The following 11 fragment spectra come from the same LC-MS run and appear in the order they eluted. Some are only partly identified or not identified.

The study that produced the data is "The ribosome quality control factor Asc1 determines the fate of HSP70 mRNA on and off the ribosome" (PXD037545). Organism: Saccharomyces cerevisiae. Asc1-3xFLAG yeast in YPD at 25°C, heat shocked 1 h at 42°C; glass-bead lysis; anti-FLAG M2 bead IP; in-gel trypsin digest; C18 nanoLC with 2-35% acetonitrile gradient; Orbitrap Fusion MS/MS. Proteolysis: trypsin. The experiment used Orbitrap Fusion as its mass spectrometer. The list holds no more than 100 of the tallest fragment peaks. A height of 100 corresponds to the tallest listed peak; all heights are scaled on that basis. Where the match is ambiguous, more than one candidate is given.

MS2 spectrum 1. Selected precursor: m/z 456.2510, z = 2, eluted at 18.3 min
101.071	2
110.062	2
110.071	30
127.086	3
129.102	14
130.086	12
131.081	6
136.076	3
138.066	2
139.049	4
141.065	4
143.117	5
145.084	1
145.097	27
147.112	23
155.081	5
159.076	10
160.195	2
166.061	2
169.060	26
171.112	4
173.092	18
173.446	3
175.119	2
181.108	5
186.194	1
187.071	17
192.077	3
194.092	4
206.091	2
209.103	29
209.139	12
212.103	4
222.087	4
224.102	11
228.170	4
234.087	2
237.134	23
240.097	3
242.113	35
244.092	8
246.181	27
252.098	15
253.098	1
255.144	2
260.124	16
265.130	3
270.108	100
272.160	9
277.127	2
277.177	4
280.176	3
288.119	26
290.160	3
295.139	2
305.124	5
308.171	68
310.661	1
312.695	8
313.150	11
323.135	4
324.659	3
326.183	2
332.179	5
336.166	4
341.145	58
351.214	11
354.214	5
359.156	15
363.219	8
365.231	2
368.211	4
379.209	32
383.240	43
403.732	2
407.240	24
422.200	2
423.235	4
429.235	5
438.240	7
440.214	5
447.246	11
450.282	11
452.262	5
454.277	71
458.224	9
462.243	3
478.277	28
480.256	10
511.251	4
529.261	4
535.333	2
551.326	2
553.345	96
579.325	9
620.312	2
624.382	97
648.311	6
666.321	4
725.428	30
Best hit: [Formyl]-SATAVAHVK (probable)
Modified residues: formylation on the N-terminus | Monoisotopic mass: 910.4872 Da | Cleavages seen: 7 of 8 | Protein match: Small ribosomal subunit protein uS9A (RPS16A, P0CX51)
Matched peaks: 110.071: imm H; 129.102: y1-H2O; 130.086: y1-NH3; 143.117: int. AV-CO; 145.097: int. AT-CO; 147.112: y1; 155.081: int. AT-H2O; 159.076: a2; 169.060: b2-H2O; 171.112: int. AV; 173.092: int. AT; 181.108: int. AH-CO; 187.071: b2; 209.103: int. AH; 209.139: int. HV-CO; 228.170: y2-H2O; 237.134: int. HV; 246.181: y2; 260.124: a3; 270.108: b3-H2O; 272.160: int. TAV; 277.177: y5++; 288.119: b3; 308.171: int. VAH; 312.695: y6++; 324.659: b7-H2O++; 341.145: b4-H2O; 354.214: y7-H2O++; 359.156: b4; 363.219: y7++; 365.231: y3-H2O; 379.209: int. AVAH; 383.240: y3; 407.240: int. VAHV; 440.214: b5-H2O; 447.246: precursor-H2O++; 454.277: y4; 458.224: b5; 511.251: b6-H2O; 529.261: b6; 553.345: y5; 624.382: y6; 648.311: b7-H2O; 666.321: b7; 725.428: y7

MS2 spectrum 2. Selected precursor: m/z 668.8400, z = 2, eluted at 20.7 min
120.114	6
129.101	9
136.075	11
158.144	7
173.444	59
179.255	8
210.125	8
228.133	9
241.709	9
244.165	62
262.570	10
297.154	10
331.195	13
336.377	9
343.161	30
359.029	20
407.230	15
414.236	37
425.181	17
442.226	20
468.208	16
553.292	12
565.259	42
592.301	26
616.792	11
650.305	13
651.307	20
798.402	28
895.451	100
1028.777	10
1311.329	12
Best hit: K[Formyl]ADVPPPSADPSK (uncertain)
Matched peaks: 129.101: a1; 210.125: b2-H2O; 228.133: b2; 331.195: y3; 343.161: b3; 414.236: a4; 442.226: b4; 468.208: int. PPSAD; 565.259: int. PPPSAD; 798.402: y8; 895.451: y9

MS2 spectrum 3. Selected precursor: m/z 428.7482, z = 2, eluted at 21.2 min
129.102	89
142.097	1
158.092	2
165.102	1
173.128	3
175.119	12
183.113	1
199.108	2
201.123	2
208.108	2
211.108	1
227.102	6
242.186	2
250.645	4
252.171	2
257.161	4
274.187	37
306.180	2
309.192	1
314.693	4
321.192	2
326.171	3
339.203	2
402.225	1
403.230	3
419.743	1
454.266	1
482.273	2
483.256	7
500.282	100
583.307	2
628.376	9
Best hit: [Formyl]-SLKPEVR (probable)
Modified residues: formylation on the N-terminus | Monoisotopic mass: 855.4814 Da | Cleavages seen: 5 of 6
Matched peaks: 158.092: y1-NH3; 175.119: y1; 199.108: int. PE-CO; 201.123: a2; 211.108: b2-H2O; 227.102: int. PE; 242.186: int. LK; 250.645: y4++; 257.161: y2-NH3; 274.187: y2; 306.180: y5-NH3++; 314.693: y5++; 326.171: int. PEV; 339.203: b3-H2O; 403.230: y3; 419.743: precursor-H2O++; 454.266: b4; 482.273: y4-H2O; 483.256: y4-NH3; 500.282: y4; 583.307: b5; 628.376: y5

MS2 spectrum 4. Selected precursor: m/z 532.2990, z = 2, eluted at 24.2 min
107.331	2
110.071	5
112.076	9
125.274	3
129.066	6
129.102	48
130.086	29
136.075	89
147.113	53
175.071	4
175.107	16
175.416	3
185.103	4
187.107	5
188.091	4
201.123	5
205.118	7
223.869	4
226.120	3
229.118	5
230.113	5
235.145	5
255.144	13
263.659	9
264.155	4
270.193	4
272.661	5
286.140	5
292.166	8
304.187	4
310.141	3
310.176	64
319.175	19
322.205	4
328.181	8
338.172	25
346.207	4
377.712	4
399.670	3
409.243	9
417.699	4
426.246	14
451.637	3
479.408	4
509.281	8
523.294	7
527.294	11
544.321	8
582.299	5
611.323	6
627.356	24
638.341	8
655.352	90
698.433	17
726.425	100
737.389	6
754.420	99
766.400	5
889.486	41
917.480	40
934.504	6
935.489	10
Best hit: [Formyl]-RLQTQVYK (favoured)
Matched peaks: 129.102: y1-H2O; 130.086: y1-NH3; 136.075: imm Y; 147.113: y1; 185.103: b1; 230.113: int. QT; 255.144: b4-H2O++; 270.193: a2; 292.166: y2-H2O; 310.176: y2; 319.175: b5-H2O++; 328.181: b5++; 377.712: b6++; 409.243: y3; 426.246: b3; 509.281: b4-H2O; 523.294: precursor-H2O++; 527.294: b4; 627.356: a5; 638.341: y5; 655.352: b5; 726.425: a6; 737.389: b6-NH3; 754.420: b6; 766.400: y6; 889.486: a7; 917.480: b7

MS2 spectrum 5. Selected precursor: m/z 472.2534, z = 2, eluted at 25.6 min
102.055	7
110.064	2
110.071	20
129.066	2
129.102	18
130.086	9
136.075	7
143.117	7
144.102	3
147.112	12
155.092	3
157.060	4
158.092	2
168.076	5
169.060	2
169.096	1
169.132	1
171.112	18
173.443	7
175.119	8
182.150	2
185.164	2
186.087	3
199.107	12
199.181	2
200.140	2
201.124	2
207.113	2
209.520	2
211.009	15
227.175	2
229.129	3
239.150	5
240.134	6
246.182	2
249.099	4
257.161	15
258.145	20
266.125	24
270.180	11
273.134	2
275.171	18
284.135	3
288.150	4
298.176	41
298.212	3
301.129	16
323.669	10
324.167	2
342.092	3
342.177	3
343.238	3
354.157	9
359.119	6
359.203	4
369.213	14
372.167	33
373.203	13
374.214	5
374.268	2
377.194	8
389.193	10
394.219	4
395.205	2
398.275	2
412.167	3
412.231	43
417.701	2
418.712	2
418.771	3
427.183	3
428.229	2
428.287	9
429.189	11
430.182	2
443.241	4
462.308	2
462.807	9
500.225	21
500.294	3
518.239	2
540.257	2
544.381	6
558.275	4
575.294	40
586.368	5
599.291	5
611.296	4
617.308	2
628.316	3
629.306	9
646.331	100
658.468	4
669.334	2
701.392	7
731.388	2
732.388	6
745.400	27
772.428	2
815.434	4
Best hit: [Formyl]-GLVAYHQK (probable)
Modified residues: formylation on the N-terminus | Monoisotopic mass: 942.4923 Da | Cleavages seen: 6 of 7 | Protein match: Small ribosomal subunit protein uS9A (RPS16A, P0CX51)
Matched peaks: 110.071: imm H; 129.102: y1-H2O; 130.086: y1-NH3; 136.075: imm Y; 147.112: y1; 171.112: a2; 199.107: b2; 257.161: y2-H2O; 258.145: y2-NH3; 266.125: int. HQ; 270.180: a3; 273.134: int. YH-CO; 275.171: y2; 288.150: y4++; 298.176: b3; 301.129: int. YH; 323.669: y5++; 369.213: b4; 372.167: int. AYH; 373.203: y6++; 394.219: y3-H2O; 395.205: y3-NH3; 412.231: y3; 429.189: int. YHQ; 500.225: int. AYHQ; 575.294: y4; 629.306: y5-NH3; 646.331: y5; 669.334: b6; 745.400: y6

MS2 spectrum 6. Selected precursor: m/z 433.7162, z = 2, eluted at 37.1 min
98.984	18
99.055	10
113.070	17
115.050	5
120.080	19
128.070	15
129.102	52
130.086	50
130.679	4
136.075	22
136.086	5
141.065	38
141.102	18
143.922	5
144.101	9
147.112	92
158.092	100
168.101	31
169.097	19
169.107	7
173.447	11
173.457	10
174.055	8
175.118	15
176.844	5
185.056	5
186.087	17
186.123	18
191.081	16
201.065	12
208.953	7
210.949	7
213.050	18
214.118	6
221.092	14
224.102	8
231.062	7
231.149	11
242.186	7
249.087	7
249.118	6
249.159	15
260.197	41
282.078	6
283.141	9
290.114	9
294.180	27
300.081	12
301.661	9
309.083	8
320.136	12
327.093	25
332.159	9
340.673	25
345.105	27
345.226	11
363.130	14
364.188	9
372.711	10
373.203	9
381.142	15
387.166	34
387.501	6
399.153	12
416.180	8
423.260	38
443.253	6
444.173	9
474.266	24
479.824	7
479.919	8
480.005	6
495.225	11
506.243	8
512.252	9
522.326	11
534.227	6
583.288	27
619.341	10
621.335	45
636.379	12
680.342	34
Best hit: [Formyl]-SDNVYLK (favoured); S[Formyl]DNVYLK (outside chance)
Protein match: Large ribosomal subunit protein eL18B (RPL18B, P0CX50)
Matched peaks, assuming the first: 129.102: y1-H2O; 130.086: y1-NH3; 136.075: imm Y; 147.112: y1; 213.050: b2-H2O; 231.062: b2; 242.186: y2-H2O; 260.197: y2; 327.093: b3-H2O; 345.105: b3; 416.180: a4; 423.260: y3; 444.173: b4; 522.326: y4; 619.341: y5-NH3; 636.379: y5

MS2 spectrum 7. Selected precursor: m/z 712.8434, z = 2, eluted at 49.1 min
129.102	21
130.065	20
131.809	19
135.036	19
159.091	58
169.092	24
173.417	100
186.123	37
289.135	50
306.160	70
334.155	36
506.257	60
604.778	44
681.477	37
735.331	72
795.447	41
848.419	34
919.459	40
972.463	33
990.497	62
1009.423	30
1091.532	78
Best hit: WFTAALNN[Deamidated]GSTNK (probable)
Modified residues: deamidation on N8 | Monoisotopic mass: 1423.6732 Da | Cleavages seen: 6 of 12 | Protein match: N-terminal acetyltransferase A complex subunit NAT1 (NAT1, P12945)
Matched peaks: 129.102: y1-H2O; 159.091: imm W; 306.160: a2; 334.155: b2; 506.257: y5; 735.331: y7; 848.419: y8; 919.459: y9; 972.463: y10-H2O; 990.497: y10; 1091.532: y11

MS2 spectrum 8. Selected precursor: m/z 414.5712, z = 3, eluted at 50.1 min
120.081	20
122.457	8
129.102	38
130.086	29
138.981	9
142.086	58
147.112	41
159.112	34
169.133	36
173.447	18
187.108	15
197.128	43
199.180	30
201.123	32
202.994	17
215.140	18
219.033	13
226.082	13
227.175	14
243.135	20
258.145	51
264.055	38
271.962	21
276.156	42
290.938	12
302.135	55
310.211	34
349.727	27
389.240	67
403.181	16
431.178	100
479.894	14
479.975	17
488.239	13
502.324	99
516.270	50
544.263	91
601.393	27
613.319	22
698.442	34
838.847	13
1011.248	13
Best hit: K[Carboxymethyl]DEIPVLLEK (favoured)
Matched peaks: 129.102: y1-H2O; 130.086: y1-NH3; 147.112: y1; 159.112: a1; 169.133: int. PV-CO; 197.128: int. PV; 199.180: int. LL-CO; 215.140: int. EI-CO; 227.175: int. LL; 243.135: int. EI; 258.145: y2-H2O; 276.156: y2; 302.135: b2; 310.211: int. IPV; 349.727: y6++; 389.240: y3; 403.181: a3; 431.178: b3; 502.324: y4; 516.270: a4; 544.263: b4; 601.393: y5; 698.442: y6

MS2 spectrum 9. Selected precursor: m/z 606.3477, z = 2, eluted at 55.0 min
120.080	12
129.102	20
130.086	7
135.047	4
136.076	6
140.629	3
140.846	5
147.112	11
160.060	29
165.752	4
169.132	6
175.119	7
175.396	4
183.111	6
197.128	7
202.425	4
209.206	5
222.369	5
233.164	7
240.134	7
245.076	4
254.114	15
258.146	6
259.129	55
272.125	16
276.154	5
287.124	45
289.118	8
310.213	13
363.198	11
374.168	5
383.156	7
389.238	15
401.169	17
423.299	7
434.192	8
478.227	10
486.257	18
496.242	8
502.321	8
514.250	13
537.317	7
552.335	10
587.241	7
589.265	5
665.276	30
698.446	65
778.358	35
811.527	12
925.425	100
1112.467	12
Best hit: K[Formyl]DEIPVLLEK (uncertain); [Formyl]-KDEIPVLLEK (uncertain)
Protein match: Elongation factor 2 (EFT1, P32324)
Matched peaks, assuming the first: 129.102: a1; 130.086: y1-NH3; 147.112: y1; 254.114: b2-H2O; 258.146: y2-H2O; 259.129: y2-NH3; 272.125: b2; 276.154: y2; 310.213: int. IPV; 383.156: b3-H2O; 389.238: y3; 401.169: b3; 423.299: int. IPVL; 486.257: a4; 496.242: b4-H2O; 502.321: y4; 514.250: b4; 552.335: int. PVLLE; 698.446: y6; 811.527: y7

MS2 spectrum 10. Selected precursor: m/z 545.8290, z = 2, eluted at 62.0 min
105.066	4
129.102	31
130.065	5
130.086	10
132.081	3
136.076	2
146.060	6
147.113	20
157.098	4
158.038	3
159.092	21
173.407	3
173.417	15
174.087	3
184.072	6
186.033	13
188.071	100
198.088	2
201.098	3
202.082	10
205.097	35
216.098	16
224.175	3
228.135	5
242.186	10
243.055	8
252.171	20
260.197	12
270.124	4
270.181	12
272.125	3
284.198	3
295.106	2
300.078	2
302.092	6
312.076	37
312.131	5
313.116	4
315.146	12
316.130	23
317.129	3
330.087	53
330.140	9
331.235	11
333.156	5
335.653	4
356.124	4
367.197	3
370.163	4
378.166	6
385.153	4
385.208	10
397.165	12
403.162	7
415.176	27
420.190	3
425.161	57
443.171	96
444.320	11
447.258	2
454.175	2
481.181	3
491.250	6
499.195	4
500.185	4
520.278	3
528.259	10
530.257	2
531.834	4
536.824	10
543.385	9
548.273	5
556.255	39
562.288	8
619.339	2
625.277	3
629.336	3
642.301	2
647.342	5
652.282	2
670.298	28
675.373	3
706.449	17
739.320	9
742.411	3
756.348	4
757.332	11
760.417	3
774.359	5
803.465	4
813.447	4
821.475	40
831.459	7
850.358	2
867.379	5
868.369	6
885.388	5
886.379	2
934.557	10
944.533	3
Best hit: [Formyl]-KLDYVLALK (favoured); K[Formyl]LDYVLALK (outside chance)
Matched peaks, assuming the first: 129.102: a1; 130.086: y1-NH3; 136.076: imm Y; 147.113: y1; 157.098: b1; 242.186: a2; 252.171: b2-H2O; 260.197: y2; 270.181: b2; 284.198: int. VLA; 331.235: y3; 367.197: b3-H2O; 378.166: int. DYV; 385.208: b3; 444.320: y4; 447.258: int. YVLA; 491.250: int. LDYV; 520.278: a4; 530.257: b4-H2O; 536.824: precursor-H2O++; 543.385: y5; 548.273: b4; 629.336: b5-H2O; 647.342: b5; 706.449: y6; 742.411: b6-H2O; 760.417: b6; 803.465: y7-H2O; 813.447: b7-H2O; 821.475: y7; 831.459: b7; 934.557: y8; 944.533: b8

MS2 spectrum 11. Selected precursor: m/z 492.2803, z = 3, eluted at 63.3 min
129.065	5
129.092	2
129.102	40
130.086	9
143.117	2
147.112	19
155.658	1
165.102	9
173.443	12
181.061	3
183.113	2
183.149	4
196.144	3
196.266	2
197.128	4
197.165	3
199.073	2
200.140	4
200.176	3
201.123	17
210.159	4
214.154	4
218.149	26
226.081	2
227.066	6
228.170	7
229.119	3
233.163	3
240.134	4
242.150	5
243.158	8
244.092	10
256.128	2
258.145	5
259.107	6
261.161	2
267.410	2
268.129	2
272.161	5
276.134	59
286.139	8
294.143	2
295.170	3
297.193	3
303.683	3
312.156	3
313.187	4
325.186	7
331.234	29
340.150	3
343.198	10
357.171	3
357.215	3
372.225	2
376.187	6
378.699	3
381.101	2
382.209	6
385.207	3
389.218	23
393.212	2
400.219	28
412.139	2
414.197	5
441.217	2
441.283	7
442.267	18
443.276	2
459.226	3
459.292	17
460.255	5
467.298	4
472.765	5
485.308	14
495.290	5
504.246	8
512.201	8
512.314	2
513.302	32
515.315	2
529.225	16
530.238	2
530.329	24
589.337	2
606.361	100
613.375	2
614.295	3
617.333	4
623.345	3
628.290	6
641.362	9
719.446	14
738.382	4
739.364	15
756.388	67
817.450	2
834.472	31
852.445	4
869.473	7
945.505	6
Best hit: KVN[Deamidated]GLQDIFQIAK (secure)
Modified residues: deamidation on N3 | Monoisotopic mass: 1473.8191 Da | Cleavages seen: 11 of 12 | Protein match: Hydroxymethylpyrimidine/phosphomethylpyrimidine kinase THI20 (THI20, Q08224)
Matched peaks: 129.102: y1-H2O; 130.086: y1-NH3; 147.112: y1; 200.140: y2-H2O; 200.176: a2; 201.123: y2-NH3; 210.159: b2-H2O; 214.154: int. LQ-CO; 218.149: y2; 228.170: b2; 229.119: int. DI; 233.163: int. IF-CO; 242.150: int. LQ; 244.092: int. QD; 261.161: int. IF; 276.134: int. FQ; 286.139: int. N[Deamidated]GL; 295.170: y5-NH3++; 303.683: y5++; 313.187: int. QIA; 325.186: b3-H2O; 331.234: y3; 343.198: b3; 372.225: a4; 376.187: int. DIF; 378.699: b7++; 382.209: b4-H2O; 385.207: int. VN[Deamidated]GL; 389.218: int. IFQ; 400.219: b4; 414.197: int. N[Deamidated]GLQ; 441.283: y4-H2O; 442.267: y4-NH3; 459.292: y4; 460.255: int. FQIA; 472.765: y8-H2O++; 485.308: a5; 495.290: b5-H2O; 504.246: int. QDIF; 513.302: b5; 589.337: y5-NH3; 606.361: y5; 623.345: b6-H2O; 641.362: b6; 719.446: y6; 738.382: b7-H2O; 739.364: b7-NH3; 756.388: b7; 817.450: y7-NH3; 834.472: y7; 852.445: b8-NH3; 869.473: b8; 945.505: y8-NH3